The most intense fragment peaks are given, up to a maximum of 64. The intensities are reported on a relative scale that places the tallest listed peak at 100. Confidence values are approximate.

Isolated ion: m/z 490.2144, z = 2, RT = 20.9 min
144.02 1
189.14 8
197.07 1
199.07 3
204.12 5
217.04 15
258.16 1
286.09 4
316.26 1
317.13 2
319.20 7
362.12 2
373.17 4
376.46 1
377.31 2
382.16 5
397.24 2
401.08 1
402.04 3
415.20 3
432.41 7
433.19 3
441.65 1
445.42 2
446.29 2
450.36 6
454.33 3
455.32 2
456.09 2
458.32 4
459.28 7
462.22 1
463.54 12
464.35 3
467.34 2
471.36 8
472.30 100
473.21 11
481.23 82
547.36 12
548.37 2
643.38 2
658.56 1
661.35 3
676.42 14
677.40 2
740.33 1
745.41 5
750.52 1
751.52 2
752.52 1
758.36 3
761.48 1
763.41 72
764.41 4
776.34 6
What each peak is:
189.14 → a2
199.07 → b2-H2O
204.12 → y2
217.04 → b2
286.09 → b3-H2O
319.20 → y3
432.41 → y4
481.23 → parent-H2O^2
547.36 → y5
643.38 → b6-H2O
661.35 → b6
676.42 → y6
677.40 → y6 M+1
745.41 → y7-H2O
758.36 → b7-H2O
763.41 → y7
764.41 → y7 M+1
776.34 → b7
Peptide candidates:
1. DTSEDLDGK (0.99)
Mods: none; Cleavages seen: 6 of 8; Organism: Butyrivibrio fibrisolvens

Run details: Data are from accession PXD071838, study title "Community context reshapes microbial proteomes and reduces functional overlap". Pellets sonicated, supernatant proteins enriched with StrataClean beads; SDS-PAGE lanes cut and in-gel digested (pairwise pellets: S-Trap plus basic pH RP fractionation). C18 nanoLC 100 min gradient, CID on LTQ Orbitrap, Orbitrap Velos Pro or Orbitrap Elite. Digestion: trypsin. Precursor fragmentation: CID. The fragment scans are low resolution (about ±0.5 m/z).